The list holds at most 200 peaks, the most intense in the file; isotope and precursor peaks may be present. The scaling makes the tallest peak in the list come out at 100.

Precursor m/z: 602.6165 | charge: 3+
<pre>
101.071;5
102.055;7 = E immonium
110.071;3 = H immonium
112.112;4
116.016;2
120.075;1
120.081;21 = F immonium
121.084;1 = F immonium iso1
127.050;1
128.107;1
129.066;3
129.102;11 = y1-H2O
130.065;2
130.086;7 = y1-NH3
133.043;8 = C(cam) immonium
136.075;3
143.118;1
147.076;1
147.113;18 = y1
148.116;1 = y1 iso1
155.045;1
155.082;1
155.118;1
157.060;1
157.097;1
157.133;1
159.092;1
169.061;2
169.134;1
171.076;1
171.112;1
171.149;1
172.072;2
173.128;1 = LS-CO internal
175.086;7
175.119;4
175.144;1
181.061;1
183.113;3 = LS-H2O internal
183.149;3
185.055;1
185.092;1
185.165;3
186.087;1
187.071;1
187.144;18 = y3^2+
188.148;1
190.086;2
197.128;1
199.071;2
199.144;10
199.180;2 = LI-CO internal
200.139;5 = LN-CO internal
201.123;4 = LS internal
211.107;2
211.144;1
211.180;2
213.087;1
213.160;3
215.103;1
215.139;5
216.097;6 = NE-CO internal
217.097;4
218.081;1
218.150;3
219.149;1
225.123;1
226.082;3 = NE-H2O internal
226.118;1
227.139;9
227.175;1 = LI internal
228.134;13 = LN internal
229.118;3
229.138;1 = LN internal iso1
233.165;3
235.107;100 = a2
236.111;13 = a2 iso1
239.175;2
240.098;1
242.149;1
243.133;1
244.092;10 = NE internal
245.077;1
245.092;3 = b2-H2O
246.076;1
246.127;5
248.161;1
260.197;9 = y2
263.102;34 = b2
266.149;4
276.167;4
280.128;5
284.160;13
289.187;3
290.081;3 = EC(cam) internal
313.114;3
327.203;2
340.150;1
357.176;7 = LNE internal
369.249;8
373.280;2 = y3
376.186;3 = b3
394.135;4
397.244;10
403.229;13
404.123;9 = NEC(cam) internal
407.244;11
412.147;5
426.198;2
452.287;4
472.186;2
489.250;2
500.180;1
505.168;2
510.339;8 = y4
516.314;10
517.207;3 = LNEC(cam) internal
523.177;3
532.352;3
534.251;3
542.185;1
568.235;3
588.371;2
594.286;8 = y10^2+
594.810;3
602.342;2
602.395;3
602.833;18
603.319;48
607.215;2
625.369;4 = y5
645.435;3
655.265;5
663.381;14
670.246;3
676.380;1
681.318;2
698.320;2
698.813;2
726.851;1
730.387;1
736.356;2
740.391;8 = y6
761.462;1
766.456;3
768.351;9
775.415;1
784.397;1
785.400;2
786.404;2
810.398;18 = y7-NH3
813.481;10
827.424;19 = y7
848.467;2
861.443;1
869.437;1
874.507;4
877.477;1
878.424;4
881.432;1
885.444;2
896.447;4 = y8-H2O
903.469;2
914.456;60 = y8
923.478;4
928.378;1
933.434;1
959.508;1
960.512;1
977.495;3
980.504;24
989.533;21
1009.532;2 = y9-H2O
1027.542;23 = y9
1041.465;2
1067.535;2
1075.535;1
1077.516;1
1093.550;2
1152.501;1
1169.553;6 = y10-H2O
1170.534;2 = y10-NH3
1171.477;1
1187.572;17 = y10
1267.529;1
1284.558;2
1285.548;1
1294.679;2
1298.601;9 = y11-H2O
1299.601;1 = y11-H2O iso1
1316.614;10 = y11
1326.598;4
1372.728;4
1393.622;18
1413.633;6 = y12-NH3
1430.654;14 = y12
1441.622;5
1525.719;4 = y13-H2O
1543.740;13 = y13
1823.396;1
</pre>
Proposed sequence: DFLNEC(cam)LSSDDHLIK, probability 0.50; or DFLNEC(cam)LSSDDHIIK, probability 0.50
Observed mass: 1804.828 Da

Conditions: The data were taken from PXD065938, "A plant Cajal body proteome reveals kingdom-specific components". Sample source (organism): Nicotiana benthamiana. Experimental condition: material: leaf nuclear fractions and isolated Cajal bodies; extract: fluorescence-activated sorted nuclei and particles, crosslink reversed; method: label-free, Orbitrap Exploris 480, top20 HCD; pooled peak list. Proteins were subjected to digestion with trypsin. The software merged each recognised isotope cluster into one peak at charge 1.